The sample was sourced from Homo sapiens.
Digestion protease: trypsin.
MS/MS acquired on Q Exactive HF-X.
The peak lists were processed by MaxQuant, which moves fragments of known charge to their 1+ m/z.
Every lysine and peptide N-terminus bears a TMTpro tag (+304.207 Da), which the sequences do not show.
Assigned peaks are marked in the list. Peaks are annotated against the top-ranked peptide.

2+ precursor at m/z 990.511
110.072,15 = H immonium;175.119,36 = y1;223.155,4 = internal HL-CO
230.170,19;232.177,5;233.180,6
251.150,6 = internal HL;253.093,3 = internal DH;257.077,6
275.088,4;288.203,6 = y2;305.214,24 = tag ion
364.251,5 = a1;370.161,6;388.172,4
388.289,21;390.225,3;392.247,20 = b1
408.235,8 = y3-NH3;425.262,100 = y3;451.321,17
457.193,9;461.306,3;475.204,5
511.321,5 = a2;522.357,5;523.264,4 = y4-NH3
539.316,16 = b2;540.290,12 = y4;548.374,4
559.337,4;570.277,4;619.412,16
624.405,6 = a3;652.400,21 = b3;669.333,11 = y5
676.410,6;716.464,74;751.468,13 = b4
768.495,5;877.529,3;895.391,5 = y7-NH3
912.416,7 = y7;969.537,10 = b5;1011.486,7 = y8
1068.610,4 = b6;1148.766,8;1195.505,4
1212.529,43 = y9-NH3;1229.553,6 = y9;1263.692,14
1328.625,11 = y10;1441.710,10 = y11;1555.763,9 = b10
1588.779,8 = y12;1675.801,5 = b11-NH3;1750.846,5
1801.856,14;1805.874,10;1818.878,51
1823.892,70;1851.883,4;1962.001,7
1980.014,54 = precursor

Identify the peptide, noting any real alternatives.
SFLVW(+31.99)VNEEDHLR
Probability: 90%
Next best: none close

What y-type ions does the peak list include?
y1, y2, y3, y4, y5, y7, y8, y9, y10, y11 and y12.

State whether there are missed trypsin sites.
Count: 0.

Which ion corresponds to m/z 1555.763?
The identity of the m/z 1555.763 peak is b10: the first 10 residues (SFLVWVNEED), charge 1+.